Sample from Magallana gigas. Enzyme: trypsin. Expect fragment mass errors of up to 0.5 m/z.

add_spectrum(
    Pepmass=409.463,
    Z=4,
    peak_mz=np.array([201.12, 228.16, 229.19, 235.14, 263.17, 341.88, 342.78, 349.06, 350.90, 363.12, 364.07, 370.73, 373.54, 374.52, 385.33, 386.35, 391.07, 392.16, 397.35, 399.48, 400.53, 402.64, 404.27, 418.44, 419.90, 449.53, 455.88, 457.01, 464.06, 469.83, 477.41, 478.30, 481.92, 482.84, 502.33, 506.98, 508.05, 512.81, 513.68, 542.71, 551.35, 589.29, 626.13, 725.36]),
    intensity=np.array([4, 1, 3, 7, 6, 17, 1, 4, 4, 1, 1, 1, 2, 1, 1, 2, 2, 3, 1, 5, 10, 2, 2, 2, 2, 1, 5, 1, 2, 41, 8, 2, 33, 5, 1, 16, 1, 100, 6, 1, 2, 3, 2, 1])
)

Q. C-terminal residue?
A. R = arginine.

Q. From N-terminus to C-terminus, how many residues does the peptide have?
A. 13 residues in total.

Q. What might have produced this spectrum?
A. VERPQDIDMFTKR
How sure: 99%
Alternatives: -

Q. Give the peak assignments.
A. 201.12 [a2+], 229.19 [b2+], 341.88 [y5++], 386.35 [y3-H2O+], 399.48 [y6++], 455.88 [y7++], 469.83 [y11+++], 477.41 [b8++], 506.98 [y12-H2O+++ or y12-NH3+++], 512.81 [y12+++], 626.13 [y10++]

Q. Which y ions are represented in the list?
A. y5, y6, y7, y10, y11 and y12.